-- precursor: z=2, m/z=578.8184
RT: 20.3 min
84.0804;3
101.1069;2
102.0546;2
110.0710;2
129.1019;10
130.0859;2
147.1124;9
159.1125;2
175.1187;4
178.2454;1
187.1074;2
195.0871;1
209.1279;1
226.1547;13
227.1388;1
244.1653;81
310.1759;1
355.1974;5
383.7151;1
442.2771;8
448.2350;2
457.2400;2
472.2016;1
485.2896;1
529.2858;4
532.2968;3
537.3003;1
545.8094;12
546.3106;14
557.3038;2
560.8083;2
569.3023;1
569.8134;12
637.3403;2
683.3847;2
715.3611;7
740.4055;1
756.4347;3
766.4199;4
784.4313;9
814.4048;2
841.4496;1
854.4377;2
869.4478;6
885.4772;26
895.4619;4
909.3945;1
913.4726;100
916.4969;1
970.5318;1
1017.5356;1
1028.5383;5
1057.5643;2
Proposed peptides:
- VSVRPSGTEPK [0.99]
Modified residues: none; Error: -2.2 ppm; Cleavages seen: 7 of 10; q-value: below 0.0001; Residues the ladder does not order: V3-R4, P5-G7
Peak identities: K-NH3 immonium = 84.08 | K immonium = 101.11 | E immonium = 102.05 | y1-H2O = 129.10 | y1-NH3 = 130.09 | y1 = 147.11 | a2 = 159.11 | b2 = 187.11 | y2-H2O = 226.15 | y2-NH3 = 227.14 | y2 = 244.17 | y3-H2O = 355.20 | b8-H2O^2+ = 383.72 | b4 = 442.28 | b9-H2O^2+ = 448.24 | b9^2+ = 457.24 | internal PSGTE = 472.20 | y10^2+ = 529.29 | parent-H2O^2+ = 569.81 | b7 = 683.38 | y7 = 715.36 | a8 = 756.43 | b8-H2O = 766.42 | b8 = 784.43 | y8-NH3 = 854.44 | a9 = 885.48 | b9-H2O = 895.46 | b9 = 913.47 | y9 = 970.53 | y10 = 1057.56

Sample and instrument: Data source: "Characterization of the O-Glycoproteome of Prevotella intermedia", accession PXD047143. This sample is of Prevotella intermedia ATCC 25611 = DSM 20706 origin. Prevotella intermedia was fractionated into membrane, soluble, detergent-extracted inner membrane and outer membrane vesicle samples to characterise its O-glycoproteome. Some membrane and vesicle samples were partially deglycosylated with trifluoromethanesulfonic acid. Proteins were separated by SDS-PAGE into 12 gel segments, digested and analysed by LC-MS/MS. Sample details: strain: ATCC 25611. The proteins had been digested by trypsin. What were the spectra measured on? Orbitrap Fusion Lumos.